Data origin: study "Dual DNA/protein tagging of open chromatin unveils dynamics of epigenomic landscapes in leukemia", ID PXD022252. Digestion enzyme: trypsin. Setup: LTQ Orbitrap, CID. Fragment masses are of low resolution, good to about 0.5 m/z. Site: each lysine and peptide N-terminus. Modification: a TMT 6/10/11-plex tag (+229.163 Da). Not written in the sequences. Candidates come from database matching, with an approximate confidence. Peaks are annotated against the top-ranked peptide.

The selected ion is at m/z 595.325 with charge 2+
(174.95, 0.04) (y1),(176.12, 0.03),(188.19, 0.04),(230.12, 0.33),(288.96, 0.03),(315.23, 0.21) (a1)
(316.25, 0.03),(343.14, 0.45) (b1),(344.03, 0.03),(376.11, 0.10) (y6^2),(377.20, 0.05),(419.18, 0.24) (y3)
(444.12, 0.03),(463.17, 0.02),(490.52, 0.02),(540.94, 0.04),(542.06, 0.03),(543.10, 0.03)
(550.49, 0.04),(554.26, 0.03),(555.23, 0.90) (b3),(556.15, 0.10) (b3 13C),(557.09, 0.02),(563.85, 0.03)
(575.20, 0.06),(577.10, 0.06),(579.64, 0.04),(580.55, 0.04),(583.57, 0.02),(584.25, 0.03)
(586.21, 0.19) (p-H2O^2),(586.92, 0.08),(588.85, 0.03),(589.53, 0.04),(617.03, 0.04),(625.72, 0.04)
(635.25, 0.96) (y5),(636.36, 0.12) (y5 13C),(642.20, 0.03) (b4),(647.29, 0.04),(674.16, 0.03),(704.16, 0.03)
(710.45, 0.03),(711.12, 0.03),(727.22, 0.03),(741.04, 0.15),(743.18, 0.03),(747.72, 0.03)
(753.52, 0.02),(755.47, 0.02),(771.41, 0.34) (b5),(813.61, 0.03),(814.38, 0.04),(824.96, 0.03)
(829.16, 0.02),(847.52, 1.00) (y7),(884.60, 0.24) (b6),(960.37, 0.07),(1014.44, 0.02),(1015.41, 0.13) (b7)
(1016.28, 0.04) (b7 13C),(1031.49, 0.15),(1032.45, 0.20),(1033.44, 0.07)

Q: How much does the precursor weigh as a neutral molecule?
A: 1188.635 Da, i.e. (m/z − 1.00728) × 2.

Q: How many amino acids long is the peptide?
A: Residues: 8.

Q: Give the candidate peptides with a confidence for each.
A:
* LPDSELMR - 99%

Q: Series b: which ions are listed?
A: b1, b3, b4, b5, b6 and b7.